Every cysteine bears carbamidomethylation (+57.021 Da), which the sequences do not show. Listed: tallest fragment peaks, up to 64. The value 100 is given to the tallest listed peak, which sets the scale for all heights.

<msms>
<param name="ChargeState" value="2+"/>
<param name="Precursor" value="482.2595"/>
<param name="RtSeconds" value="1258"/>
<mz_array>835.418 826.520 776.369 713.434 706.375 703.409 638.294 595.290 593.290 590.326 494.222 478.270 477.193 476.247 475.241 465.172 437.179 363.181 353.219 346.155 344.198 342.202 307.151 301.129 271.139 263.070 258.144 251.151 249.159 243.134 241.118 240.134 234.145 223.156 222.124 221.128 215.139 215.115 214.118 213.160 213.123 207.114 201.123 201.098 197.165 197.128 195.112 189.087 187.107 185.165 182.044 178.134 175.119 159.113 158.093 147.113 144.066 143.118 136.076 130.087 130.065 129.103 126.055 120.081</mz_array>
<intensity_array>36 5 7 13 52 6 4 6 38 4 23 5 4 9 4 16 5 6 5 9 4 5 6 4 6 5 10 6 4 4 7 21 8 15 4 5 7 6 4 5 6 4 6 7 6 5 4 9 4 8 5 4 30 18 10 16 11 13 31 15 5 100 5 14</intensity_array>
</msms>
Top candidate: KEIVMMGR 0.99
Formula: C40H74N12O11S2 | Backbone bonds with an ion: 6 of 7 | Residues the ladder does not order: M6-G7
Peak assignments:
ion	m/z
y1-NH3	158.09
y1	175.12
y2-NH3	215.12
b2-H2O	240.13
b2-NH3	241.12
b2	258.14
internal-EIV	342.20
internal-IVM	344.20
y3-NH3	346.16
b3-H2O	353.22
y3	363.18
internal-IVMM	475.24
y4-NH3	477.19
y4	494.22
y5	593.29
y6	706.38
y7	835.42

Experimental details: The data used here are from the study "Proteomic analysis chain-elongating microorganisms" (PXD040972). Recorded for this sample: organism: Clostridium kluyveri-dominated enrichment culture; material: cell pellet; medium: mineral medium. The digest was prepared with trypsin. Acquisition: HCD on Q Exactive.